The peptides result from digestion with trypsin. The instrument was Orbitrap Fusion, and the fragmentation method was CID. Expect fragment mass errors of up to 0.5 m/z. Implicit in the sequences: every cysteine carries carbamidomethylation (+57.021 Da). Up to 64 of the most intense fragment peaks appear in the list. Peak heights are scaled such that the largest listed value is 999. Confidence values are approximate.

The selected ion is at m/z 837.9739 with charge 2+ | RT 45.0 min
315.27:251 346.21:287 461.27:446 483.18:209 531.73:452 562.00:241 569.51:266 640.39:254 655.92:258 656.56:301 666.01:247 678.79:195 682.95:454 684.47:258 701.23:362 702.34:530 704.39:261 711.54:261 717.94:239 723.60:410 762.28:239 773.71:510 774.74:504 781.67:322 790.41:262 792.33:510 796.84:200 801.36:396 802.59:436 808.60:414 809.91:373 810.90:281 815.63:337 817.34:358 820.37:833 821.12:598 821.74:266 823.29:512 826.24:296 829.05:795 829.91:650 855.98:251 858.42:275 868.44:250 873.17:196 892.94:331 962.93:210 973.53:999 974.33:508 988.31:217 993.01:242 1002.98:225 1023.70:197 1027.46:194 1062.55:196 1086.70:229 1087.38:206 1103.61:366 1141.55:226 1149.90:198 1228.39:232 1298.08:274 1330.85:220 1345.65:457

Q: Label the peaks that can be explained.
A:
| m/z | ion |
|---|---|
| 346.21 | y4 |
| 461.27 | y5 |
| 569.51 | b5 |
| 640.39 | b6 |
| 684.47 | y7-18 |
| 702.34 | y7 |
| 711.54 | b7 |
| 781.67 | y15^2+ |
| 817.34 | y8 |
| 829.05 | precursor-18^2+ |
| 858.42 | b8 |
| 973.53 | b9 |
| 974.33 | b9 isotope |
| 1086.70 | b10 |

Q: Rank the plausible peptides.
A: LRGEIAAFDIKDAAGK (99%)

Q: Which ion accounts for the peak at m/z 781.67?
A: At m/z 781.67 the ion is y15^2+, which denotes the last 15 residues (RGEIAAFDIKDAAGK), charge 2+.

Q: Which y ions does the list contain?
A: y4, y5, y7, y8 and y15.

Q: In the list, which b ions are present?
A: b5, b6, b7, b8, b9 and b10.